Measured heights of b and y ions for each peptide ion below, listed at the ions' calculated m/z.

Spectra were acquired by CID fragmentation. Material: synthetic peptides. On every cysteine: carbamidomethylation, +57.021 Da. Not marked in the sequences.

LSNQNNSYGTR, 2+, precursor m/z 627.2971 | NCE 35
175.1190 1 y1+
201.1234 2 b2+
276.1666 6 y2+
315.1663 3 b3+
333.1881 36 y3+
349.1668 1 y6++
406.1883 1 y7++
443.2249 14 b4+
470.2176 4 y8++
496.2514 33 y4+
527.2390 100 y9++
557.2678 9 b5+
570.7551 28 y10++
583.2834 33 y5+
671.3107 7 b6+
697.3264 31 y6+
758.3428 6 b7+
811.3693 59 y7+
921.4061 8 b8+
939.4279 23 y8+
978.4276 1 b9+
1053.4708 13 y9+
1079.4752 3 b10+
1140.5028 4 y10+

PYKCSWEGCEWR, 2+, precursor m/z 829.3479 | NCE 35
261.1234 6 b2+
361.1983 32 y2+
389.2183 11 b3+
411.6838 1 b6++
476.2051 1 b7++
490.2408 8 y3+
504.7158 1 b8++
511.7111 1 y7++
549.2490 16 b4+
555.2271 1 y8++
584.7311 1 b9++
636.2810 8 b5+
649.2524 1 b10++
650.2715 9 y4+
699.2899 98 y10++
707.2930 84 y5+
742.2921 2 b11++
780.8215 23 y11++
822.3604 12 b6+
836.3356 26 y6+
951.4029 39 b7+
1008.4244 4 b8+
1022.4149 38 y7+
1109.4469 78 y8+
1168.4551 8 b9+
1269.4775 100 y9+
1297.4977 26 b10+
1397.5725 14 y10+
1483.5769 9 b11+
1560.6359 2 y11+

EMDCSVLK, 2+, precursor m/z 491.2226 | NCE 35
147.1128 57 y1+
260.1969 80 y2+
261.0904 13 b2+
359.2653 20 y3+
361.1811 45 y6++
376.1173 6 b3+
426.7013 3 y7++
446.2973 100 y4+
536.1479 1 b4+
606.3279 44 y5+
623.1800 73 b5+
721.3549 71 y6+
722.2484 51 b6+
835.3325 4 b7+
852.3954 1 y7+

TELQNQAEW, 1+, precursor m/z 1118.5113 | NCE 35
344.1816 2 b3+
405.1768 1 y3+
472.2402 4 b4+
533.2354 5 y4+
586.2831 9 b5+
647.2784 19 y5+
714.3417 30 b6+
775.3369 11 y6+
785.3788 51 b7+
888.4210 38 y7+
914.4214 100 b8+
1017.4636 1 y8+

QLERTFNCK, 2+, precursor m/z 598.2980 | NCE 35
242.1499 13 b2+
264.1505 1 b4++
307.1435 51 y2+
371.1925 17 b3+
388.2085 2 b6++
413.2054 26 y6++
421.1864 29 y3+
445.2299 7 b7++
477.7267 7 y7++
525.2453 100 b8++
527.2936 19 b4+
534.2687 55 y8++
568.2548 60 y4+
628.3413 13 b5+
669.3025 32 y5+
775.4097 44 b6+
825.4036 58 y6+
889.4526 68 b7+
954.4462 53 y7+
1049.4833 48 b8+
1067.5303 26 y8+

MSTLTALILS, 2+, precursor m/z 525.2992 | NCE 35
219.0798 4 b2+
219.1339 4 y2+
320.1275 1 b3+
332.2180 4 y3+
433.2115 4 b4+
445.3021 12 y4+
516.3392 100 y5+
534.2592 1 b5+
605.2963 11 b6+
617.3868 1 y6+
718.3804 8 b7+
831.4645 10 b8+
831.5186 10 y8+
918.5506 1 y9+
944.5485 6 b9+

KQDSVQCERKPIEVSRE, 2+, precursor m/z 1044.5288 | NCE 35
304.1616 1 y2+
372.1878 1 b3+
391.1936 2 y3+
459.2198 1 b4+
488.2137 1 b8++
490.2620 10 y4+
557.3224 2 y9++
558.2882 1 b5+
619.3046 2 y5+
630.3117 1 b10++
678.8381 1 b11++
686.3468 2 b6+
701.8590 2 y11++
732.3887 1 y6+
735.3801 2 b12++
765.8883 1 y12++
799.9014 1 b13++
815.4225 4 y13++
829.4414 19 y7+
846.3774 1 b7+
858.9385 100 y14++
892.9516 2 b15++
916.4520 14 y15++
957.5364 16 y8+
971.0022 39 b16++
975.4200 6 b8+
980.4813 56 y16++
1113.6375 9 y9+
1131.5211 6 b9+
1242.6801 3 y10+
1259.6161 9 b10+
1402.7107 2 y11+
1469.7529 1 b12+
1530.7693 1 y12+
1598.7955 10 b13+
1629.8378 1 y13+
1697.8639 1 b14+
1716.8698 1 y14+
1784.8960 1 b15+
1831.8967 1 y15+